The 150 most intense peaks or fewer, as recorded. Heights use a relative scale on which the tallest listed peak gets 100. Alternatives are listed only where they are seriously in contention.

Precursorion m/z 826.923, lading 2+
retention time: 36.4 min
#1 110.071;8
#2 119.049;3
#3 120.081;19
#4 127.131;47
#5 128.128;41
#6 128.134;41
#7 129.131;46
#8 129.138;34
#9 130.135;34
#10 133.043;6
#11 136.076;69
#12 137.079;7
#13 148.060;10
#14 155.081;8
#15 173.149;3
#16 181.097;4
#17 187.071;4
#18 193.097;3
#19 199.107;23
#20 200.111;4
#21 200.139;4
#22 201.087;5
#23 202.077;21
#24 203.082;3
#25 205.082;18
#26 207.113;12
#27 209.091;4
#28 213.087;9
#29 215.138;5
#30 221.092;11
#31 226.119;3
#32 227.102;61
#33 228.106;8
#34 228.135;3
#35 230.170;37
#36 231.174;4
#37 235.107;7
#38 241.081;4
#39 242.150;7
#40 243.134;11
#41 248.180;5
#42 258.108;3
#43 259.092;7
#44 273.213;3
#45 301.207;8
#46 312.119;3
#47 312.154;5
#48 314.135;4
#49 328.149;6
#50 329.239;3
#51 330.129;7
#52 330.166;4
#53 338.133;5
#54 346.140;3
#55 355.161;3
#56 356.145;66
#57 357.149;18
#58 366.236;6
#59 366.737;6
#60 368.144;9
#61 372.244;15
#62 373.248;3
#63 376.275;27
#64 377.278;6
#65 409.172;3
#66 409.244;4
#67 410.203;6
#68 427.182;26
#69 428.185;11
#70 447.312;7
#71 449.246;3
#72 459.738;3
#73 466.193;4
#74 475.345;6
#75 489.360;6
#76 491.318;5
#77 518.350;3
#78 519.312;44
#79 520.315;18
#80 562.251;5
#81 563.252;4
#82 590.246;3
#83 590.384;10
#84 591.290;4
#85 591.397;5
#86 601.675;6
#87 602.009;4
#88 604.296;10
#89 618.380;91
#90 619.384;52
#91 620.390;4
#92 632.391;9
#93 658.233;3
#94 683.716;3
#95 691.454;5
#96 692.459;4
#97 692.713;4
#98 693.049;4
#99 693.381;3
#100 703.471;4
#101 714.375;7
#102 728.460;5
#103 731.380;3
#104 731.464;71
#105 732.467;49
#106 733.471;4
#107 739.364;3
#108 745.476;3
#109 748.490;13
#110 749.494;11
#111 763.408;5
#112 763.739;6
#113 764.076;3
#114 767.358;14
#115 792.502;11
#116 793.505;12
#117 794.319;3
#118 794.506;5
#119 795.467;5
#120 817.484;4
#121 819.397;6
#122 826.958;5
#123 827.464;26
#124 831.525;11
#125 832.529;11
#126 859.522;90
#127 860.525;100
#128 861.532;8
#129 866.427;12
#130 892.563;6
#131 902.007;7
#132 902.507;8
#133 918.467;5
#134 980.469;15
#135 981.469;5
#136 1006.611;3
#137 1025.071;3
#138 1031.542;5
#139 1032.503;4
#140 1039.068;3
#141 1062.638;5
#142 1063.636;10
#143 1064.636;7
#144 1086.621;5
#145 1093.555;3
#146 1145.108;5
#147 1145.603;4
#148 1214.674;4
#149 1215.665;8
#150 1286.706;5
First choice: (tmt)-AAFVIQPEEAYGE
Reliability: 99%
Could also be: none
Elemental formula: C73[13C]4H114N15[15N]O24 | Theoretical neutral mass: 1651.8296 Da | Share of listed intensity explained: 56% | Bonds covered: 9 of 12 | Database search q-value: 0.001 | Order taken from the database: P7-A10
Explained peaks:
mz,ion
618.380,b4
859.522,b6
731.464,b5
136.076,imm. Y
356.145,PEE internal
619.384,b4+i
732.467,b5+i
127.131,reporter
129.131,reporter
519.312,b3
128.128,reporter
128.134,reporter
230.170,intact tag
129.138,reporter
130.135,reporter
427.182,PEEA internal
120.081,imm. F
520.315,b3+i
357.149,PEE internal+i
205.082,y2
372.244,b2
831.525,a6
832.529,a6+i
428.185,PEEA internal+i
590.384,a4
148.060,y1
368.144,y3
301.207,b1
330.129,EEA internal
137.079,imm. Y+i
491.318,a3
338.133,PEE-H2O internal
187.071,y2-H2O
620.390,b4+2i
231.174,intact tag+i
733.471,b5+2i
703.471,a5
794.319,y7
373.248,b2+i
273.213,a1
355.161,QPE internal
312.119,EEA-H2O internal
590.246,PEEAY internal

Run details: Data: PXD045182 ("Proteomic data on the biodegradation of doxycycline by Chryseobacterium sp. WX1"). Sample from Chryseobacterium sp. P567. The sample: strain: WX1; material: cells; time: 24 h; medium: doxycycline degradation medium. The digesting enzyme was trypsin. Instrument = Orbitrap Exploris 480; fragmentation = HCD.